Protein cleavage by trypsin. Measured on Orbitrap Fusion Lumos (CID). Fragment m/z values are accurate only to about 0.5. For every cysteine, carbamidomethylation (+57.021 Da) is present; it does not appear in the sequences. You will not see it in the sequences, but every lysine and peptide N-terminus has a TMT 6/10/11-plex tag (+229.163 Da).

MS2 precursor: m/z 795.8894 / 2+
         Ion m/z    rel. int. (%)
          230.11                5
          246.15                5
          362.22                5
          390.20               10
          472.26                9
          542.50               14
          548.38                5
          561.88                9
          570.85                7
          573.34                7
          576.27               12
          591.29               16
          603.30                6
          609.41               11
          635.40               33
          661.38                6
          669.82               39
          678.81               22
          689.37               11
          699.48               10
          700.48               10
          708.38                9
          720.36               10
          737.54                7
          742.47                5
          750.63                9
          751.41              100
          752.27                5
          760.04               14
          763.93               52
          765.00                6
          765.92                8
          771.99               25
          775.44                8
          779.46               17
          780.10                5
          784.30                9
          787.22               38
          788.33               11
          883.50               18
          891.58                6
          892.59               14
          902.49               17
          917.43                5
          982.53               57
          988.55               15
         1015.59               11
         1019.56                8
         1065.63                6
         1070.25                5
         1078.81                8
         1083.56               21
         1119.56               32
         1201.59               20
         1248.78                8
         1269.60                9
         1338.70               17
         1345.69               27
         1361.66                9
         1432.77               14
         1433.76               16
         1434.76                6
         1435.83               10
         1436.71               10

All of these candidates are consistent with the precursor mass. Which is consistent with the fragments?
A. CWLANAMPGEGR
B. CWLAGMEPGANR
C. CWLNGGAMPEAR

Which one? C, CWLNGGAMPEAR. Matching b and y ions: 7 for A, 7 for B and 14 for C.

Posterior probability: 0.99
Peak labels:
787.22,prec-H2O^2
1119.56,b8
1345.69,b10
1201.59,y11
902.49,y9
988.55,b7
576.27,b2
1015.59,y10
689.37,b3
390.20,b1
472.26,y4
775.44,a4
661.38,a3
603.30,y5
246.15,y2
917.43,b6
362.22,a1
548.38,a2